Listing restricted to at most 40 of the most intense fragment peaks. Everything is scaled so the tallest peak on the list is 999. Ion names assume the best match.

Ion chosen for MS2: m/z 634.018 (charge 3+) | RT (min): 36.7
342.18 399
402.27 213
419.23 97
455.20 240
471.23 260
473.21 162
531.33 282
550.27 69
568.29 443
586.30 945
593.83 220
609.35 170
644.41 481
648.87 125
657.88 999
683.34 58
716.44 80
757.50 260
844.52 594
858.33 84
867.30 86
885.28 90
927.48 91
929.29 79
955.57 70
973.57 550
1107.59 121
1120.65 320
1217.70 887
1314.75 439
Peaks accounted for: {"342.18": "b6++", "455.20": "b4-H2O", "471.23": "internal PPFE", "473.21": "b4", "531.33": "y4", "568.29": "b5-H2O", "586.30": "b5", "609.35": "y10++", "644.41": "y5", "648.87": "y11-H2O++", "657.88": "y11++", "683.34": "b6", "757.50": "y6", "844.52": "y7", "927.48": "b8", "955.57": "y8-H2O", "973.57": "y8", "1120.65": "y9", "1217.70": "y10", "1314.75": "y11"}
Candidates:
- HSFTIPPFESLIEVRK, 99%
Mods: none
Molecular formula: C89H138N22O24
Theoretical neutral mass: 1899.0254 Da
Share of listed intensity explained: 87%
Bonds covered: 9 of 15
Residues the ladder does not order: H1-T4, E13-K16

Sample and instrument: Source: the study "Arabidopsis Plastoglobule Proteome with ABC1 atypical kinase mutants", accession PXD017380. Sample: Arabidopsis thaliana. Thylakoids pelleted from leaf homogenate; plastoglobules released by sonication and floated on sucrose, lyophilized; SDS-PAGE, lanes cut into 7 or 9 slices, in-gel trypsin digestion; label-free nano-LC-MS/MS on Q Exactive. The sample: strain: Col-0; time: 2.5 weeks growth; medium: soil, 16 hour photoperiod. The proteins were cleaved with trypsin. Measurements were performed with Q Exactive as the instrument.